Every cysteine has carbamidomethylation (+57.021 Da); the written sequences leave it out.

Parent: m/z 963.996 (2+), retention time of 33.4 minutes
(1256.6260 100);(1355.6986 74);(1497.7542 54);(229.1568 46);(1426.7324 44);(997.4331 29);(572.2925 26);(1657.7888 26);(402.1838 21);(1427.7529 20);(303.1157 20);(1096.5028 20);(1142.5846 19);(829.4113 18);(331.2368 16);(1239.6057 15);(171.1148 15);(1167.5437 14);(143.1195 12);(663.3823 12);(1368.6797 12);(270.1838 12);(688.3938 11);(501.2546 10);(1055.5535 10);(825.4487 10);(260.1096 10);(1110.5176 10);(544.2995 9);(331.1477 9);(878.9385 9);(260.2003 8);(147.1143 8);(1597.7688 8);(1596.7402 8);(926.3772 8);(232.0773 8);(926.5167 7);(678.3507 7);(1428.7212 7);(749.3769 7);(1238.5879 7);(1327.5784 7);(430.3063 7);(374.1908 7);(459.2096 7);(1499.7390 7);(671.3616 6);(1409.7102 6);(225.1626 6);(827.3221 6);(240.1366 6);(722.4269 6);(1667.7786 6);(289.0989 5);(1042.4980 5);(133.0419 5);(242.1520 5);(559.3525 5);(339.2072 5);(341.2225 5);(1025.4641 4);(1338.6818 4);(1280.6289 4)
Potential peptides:
1. GIVCAAVNSETHEEVAIK (confidence 99%)
Modified residues: only the fixed ones; Formula: C81H135N23O29S; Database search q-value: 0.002; Source protein: Mitogen-activated protein kinase (DVH24_019945, A0A498I537); Protein's organism: Malus domestica; Neutral mass: 1925.977 Da; Cleavage: one end was not made by the enzyme; Stretches of unproven order: G1-I2, E10-T11
Assignments: y1 = 147.1143; y2 = 260.2003; y3 = 331.2368; y4 = 430.3063; y5 = 559.3525; y6 = 688.3938; y7 = 825.4487; y9 = 1055.5535; y10 = 1142.5846; y11 = 1256.6260; y12 = 1355.6986; y12²⁺ = 678.3507; y13 = 1426.7324; y14 = 1497.7542; y15 = 1657.7888; y15²⁺ = 829.4113; y16²⁺ = 878.9385; b2 = 171.1148; b3 = 270.1838; b5 = 501.2546; b6 = 572.2925; b7 = 671.3616; b15 = 1596.7402; b16 = 1667.7786; y11-NH3 = 1239.6057; y12-NH3 = 1338.6818; y13-NH3 = 1409.7102; a2 = 143.1195; a6 = 544.2995; int CA = 232.0773; int AAV = 242.1520; int VC = 260.1096; int CAA = 303.1157; int VCA = 331.1477; int VCAA = 402.1838

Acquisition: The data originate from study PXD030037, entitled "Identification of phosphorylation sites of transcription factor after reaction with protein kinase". In terms of species, the sample is from Malus domestica. Recorded for this sample: extract: in-gel chymotrypsin digest. Digest: chymotrypsin. Instrument for these spectra: Q Exactive.